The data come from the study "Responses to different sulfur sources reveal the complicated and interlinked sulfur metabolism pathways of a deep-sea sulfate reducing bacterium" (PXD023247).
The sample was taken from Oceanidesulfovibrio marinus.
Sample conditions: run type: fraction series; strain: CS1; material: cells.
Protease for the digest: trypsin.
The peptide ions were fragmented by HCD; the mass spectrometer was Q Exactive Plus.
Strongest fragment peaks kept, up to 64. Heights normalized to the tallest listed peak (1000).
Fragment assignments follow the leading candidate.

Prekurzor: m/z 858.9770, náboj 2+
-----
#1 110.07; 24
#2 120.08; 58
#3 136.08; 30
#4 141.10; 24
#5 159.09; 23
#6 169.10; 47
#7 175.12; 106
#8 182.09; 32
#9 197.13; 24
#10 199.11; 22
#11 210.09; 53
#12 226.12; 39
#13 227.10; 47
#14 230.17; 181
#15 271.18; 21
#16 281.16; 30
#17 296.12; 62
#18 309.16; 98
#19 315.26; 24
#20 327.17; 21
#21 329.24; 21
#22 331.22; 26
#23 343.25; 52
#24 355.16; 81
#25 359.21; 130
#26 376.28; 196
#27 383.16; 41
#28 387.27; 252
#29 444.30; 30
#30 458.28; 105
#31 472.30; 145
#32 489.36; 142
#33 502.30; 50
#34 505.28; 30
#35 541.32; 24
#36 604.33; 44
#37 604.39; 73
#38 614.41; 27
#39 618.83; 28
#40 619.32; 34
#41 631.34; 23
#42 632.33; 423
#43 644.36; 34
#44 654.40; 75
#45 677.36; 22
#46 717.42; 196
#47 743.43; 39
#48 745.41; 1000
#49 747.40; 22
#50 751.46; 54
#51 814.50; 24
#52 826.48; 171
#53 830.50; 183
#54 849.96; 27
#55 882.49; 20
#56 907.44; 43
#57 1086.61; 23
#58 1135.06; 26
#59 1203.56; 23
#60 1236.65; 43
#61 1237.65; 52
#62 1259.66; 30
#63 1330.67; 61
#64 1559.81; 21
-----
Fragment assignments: 159.09: immonium W, 175.12: y1, 230.17: intact tag, 271.18: y2-NH3, 315.26: a1, 343.25: b1, 387.27: y3, 458.28: b2, 502.30: y4, 631.34: y5, 644.36: b3, 743.43: b4, 849.96: p-H2O++, 1086.61: b7, 1259.66: y10, 1330.67: b9
Candidate: (tmt)-LDWVTLEEN(deam)VLR
Confidence: 0.99
Alternatives: -
Molecular formula: C75[13C]4H126N17[15N]O24